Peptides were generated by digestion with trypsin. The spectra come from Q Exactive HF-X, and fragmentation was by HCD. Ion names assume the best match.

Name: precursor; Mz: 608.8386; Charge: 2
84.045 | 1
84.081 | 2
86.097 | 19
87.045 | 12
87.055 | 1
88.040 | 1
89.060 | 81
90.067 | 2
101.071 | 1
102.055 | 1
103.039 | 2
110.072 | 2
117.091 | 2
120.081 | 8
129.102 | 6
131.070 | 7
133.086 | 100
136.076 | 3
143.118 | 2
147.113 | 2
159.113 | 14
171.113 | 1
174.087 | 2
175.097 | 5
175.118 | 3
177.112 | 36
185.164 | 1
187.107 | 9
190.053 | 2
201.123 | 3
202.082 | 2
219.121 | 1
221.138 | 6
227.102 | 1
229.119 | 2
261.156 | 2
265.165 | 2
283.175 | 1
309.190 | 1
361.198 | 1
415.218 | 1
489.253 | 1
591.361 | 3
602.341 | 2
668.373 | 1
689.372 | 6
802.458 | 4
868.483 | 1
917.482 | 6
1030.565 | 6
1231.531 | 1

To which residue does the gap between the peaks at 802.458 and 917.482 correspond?
Spacing 115.024 -> aspartate (D), residue mass 115.027.

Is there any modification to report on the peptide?
No modifications to list.

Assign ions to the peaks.
y1 +R 175.118; y2 +W 361.198; y3 +Q 489.253; y4 +L 602.341; y5 +S 689.372; y6 +L 802.458; y7 +D 917.482; y8 +L 1030.565; b2 +SV 187.107; b4 +LD 415.218; a2 159.113; Imm-Q-NH3 84.045; Imm-L/I 86.097; Imm-D 88.040; Imm-Q 101.071

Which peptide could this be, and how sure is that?
1. SVLDLSLQWR	almost certain